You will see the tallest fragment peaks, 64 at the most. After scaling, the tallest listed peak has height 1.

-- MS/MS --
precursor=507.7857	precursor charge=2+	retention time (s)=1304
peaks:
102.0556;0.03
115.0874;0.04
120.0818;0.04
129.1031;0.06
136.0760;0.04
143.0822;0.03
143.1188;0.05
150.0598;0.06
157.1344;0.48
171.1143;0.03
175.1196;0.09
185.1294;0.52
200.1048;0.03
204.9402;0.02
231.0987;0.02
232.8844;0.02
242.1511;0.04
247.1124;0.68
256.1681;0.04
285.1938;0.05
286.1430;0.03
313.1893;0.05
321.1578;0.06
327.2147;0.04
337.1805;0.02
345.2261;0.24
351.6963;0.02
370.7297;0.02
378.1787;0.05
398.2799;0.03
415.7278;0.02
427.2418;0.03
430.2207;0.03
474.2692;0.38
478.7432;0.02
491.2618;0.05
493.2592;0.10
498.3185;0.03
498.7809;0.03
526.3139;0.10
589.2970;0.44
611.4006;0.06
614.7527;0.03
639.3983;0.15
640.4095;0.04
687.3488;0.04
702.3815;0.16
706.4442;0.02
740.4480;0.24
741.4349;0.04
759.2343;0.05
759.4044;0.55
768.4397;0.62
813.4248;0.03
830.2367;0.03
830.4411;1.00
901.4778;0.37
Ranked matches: {"LAAGLDGIER": "99%"}
Molecular formula: C43H75N13O15
Calculated monoisotopic mass: 1013.5506 Da
Explained intensity: 59%
Bond coverage: 7 of 9
From protein: Glutamine synthetase (SAMN02745219_02631, A0A1M6JK57)
Protein positions: 350-359
Stretches of unproven order: G7-E9
Marked peaks: 830.44 y8, 759.40 y7, 185.13 b2, 157.13 a2, 589.30 y5, 474.27 y4, 901.48 y9, 702.38 y6, 175.12 y1, 143.12 GL-CO internal, 285.19 a4, 313.19 b4, 115.09 AA-CO internal, 242.15 AGL internal, 256.17 b3, 286.14 GLD internal, 171.11 GL internal, 102.06 immonium E, 200.10 AAG internal, 143.08 AA internal, 498.78 parent-H2O 2+, 351.70 y6 2+, 415.73 y8 2+

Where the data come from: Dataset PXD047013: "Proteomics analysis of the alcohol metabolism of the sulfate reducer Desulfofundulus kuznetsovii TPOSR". Source species: Desulfofundulus sp. TPOSR. Protein digestion was performed with trypsin. Fragmentation was carried out by HCD, with Orbitrap Exploris 480 as the instrument.